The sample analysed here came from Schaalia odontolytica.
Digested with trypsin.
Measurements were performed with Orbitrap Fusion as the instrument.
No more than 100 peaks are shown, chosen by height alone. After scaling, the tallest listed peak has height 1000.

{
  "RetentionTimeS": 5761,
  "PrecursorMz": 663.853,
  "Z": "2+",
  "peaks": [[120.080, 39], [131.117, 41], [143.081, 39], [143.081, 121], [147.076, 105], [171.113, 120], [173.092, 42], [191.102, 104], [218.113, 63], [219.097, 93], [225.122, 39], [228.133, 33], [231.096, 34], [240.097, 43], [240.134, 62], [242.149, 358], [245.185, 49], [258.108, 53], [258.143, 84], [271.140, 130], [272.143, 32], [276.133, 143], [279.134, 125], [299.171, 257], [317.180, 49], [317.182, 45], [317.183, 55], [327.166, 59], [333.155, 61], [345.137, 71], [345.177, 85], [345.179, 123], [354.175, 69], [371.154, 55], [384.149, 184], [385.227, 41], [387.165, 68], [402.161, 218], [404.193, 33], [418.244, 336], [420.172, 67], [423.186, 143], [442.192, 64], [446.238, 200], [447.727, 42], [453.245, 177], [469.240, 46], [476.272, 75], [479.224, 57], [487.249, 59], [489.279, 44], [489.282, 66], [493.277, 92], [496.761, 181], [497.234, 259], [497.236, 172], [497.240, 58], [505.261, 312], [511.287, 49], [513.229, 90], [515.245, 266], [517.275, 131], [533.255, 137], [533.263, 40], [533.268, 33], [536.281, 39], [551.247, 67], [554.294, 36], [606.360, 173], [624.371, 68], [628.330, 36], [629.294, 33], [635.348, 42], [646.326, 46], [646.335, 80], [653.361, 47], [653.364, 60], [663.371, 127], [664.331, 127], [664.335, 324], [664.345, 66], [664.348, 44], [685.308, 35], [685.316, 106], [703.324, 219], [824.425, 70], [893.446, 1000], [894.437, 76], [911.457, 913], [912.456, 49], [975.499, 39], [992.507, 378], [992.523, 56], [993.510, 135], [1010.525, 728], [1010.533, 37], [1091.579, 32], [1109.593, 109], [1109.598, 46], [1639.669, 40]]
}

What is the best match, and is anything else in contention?
1) GPAGAVTVGNSVVAAG	0.95

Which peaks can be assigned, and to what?
147.076 y2; 218.113 y3; 317.182 y4; 354.175 b5; 453.245 b6; 554.294 b7; 653.361 b8; 824.425 b10; 911.457 b11; 1010.525 b12; 1109.593 b13; 299.171 y4-H2O; 536.281 b7-H2O; 635.348 b8-H2O; 893.446 b11-H2O; 894.437 b11-NH3; 992.523 b12-H2O; 1091.579 b13-H2O; 228.133 int. GAV; 240.134 int. TVG-H2O; 242.149 int. VAA; 258.143 int. TVG; 271.140 int. VGN; 272.143 int. VGN 13C; 912.456 b11 13C

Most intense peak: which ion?
That's b11-H2O at m/z 893.446, in other words the first 11 residues (GPAGAVTVGNS), charge 1+ after loss of water.